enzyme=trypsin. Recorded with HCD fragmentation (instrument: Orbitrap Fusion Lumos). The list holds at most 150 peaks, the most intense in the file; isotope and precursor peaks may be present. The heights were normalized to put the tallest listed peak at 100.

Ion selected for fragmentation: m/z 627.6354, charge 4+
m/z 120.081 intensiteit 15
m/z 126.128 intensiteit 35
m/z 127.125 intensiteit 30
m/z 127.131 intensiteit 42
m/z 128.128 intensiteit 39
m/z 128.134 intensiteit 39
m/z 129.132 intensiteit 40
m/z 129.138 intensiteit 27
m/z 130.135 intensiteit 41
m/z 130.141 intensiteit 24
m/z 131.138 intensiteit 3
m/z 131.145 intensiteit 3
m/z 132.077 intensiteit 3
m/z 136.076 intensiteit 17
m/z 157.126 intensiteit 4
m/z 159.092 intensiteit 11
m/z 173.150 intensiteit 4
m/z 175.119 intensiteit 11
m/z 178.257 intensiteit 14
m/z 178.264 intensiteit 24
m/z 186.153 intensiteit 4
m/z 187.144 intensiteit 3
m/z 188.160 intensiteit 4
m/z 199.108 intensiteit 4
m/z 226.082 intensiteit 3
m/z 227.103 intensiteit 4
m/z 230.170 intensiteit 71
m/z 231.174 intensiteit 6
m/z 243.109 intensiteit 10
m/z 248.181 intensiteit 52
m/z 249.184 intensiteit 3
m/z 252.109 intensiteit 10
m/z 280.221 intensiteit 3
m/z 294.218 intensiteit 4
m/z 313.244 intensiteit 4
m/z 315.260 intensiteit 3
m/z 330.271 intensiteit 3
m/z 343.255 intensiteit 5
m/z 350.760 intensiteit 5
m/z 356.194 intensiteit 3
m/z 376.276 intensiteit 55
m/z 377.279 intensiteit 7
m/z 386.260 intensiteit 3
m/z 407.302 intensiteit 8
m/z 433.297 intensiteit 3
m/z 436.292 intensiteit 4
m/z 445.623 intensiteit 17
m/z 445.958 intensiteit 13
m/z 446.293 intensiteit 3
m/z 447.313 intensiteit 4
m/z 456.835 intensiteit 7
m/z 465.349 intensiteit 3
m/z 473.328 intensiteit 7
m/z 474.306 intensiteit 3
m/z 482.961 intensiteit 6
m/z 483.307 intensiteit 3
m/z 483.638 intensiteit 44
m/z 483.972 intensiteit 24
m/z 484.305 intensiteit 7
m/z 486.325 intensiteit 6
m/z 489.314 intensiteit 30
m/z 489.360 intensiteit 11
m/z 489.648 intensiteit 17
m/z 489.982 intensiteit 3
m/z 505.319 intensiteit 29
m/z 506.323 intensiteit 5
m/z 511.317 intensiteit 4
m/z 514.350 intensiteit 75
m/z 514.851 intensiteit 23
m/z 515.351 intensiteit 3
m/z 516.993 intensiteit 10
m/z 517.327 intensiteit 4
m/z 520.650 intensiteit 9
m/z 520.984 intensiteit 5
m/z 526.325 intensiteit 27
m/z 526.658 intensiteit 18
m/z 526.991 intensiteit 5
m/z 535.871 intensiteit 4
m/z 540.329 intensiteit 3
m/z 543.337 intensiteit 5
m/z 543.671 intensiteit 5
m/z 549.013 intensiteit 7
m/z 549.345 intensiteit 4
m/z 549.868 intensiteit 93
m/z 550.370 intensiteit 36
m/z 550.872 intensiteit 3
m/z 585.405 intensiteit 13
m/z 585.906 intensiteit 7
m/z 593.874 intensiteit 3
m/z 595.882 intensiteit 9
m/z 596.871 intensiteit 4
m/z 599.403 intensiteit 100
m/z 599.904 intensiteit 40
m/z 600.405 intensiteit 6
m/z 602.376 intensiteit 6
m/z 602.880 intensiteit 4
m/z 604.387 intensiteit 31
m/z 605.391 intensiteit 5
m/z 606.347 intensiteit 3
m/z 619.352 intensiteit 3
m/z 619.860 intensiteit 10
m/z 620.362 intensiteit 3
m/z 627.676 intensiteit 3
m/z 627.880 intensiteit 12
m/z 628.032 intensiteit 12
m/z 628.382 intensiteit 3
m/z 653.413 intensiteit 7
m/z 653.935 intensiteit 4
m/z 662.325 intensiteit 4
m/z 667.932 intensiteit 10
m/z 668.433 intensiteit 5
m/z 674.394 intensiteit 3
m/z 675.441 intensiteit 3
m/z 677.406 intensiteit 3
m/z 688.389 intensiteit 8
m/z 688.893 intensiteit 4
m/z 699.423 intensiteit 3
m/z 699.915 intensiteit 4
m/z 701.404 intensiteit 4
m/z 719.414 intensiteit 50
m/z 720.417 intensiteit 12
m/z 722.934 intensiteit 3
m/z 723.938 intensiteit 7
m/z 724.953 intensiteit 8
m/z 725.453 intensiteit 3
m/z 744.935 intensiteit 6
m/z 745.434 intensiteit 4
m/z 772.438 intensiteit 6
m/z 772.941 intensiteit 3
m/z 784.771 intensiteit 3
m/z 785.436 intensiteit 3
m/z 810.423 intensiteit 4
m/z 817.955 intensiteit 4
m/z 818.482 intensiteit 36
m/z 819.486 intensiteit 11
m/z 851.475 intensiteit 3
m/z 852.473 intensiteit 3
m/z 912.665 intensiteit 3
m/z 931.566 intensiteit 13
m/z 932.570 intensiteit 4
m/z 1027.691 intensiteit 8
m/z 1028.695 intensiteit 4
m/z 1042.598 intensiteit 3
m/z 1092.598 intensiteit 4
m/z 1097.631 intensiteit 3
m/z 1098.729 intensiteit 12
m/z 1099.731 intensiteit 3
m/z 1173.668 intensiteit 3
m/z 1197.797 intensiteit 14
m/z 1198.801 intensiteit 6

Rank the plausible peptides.
[TMT6plex]-K[TMT6plex]LLVDAVHNQLVDVEK[TMT6plex]
Estimated probability: 99%
Other contenders: none found

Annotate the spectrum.
- reporter ion, 126.13
- reporter ion, 127.13
- reporter ion, 127.13
- reporter ion, 128.13
- reporter ion, 128.13
- reporter ion, 129.13
- reporter ion, 129.14
- reporter ion, 130.14
- reporter ion, 130.14
- reporter ion, 131.14
- reporter ion, 131.15
- whole tag, 230.17
- whole tag M+1, 231.17
- internal NQ, 243.11
- internal HN, 252.11
- b1++, 294.22
- b2++, 350.76
- internal NQL, 356.19
- y1, 376.28
- y1 M+1, 377.28
- b3++, 407.30
- b8+++, 445.62
- b8+++ M+1, 445.96
- b8+++ M+2, 446.29
- b4++, 456.84
- b9+++, 483.64
- b9+++ M+1, 483.97
- b9+++ M+2, 484.31
- y2, 505.32
- y2 M+1, 506.32
- b5++, 514.35
- b5++ M+1, 514.85
- b5++ M+2, 515.35
- b10+++, 526.33
- b10+++ M+1, 526.66
- b10+++ M+2, 526.99
- b6++, 549.87
- b6++ M+1, 550.37
- b6++ M+2, 550.87
- b7++, 599.40
- b7++ M+1, 599.90
- b7++ M+2, 600.41
- y3, 604.39
- y3 M+1, 605.39
- b8++, 667.93
- b8++ M+1, 668.43
- y4-H2O, 701.40
- y4, 719.41
- y4 M+1, 720.42
- b9++, 724.95
- b9++ M+1, 725.45
- y5, 818.48
- y5 M+1, 819.49
- b4, 912.67
- y6, 931.57
- y6 M+1, 932.57
- b5, 1027.69
- b5 M+1, 1028.70
- y7-NH3, 1042.60
- b6, 1098.73
- b6 M+1, 1099.73
- y8, 1173.67
- b7, 1197.80
- b7 M+1, 1198.80

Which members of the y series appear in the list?
y1, y2, y3, y4, y5, y6 and y8.

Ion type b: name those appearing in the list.
b1, b2, b3, b4, b5, b6, b7, b8, b9 and b10.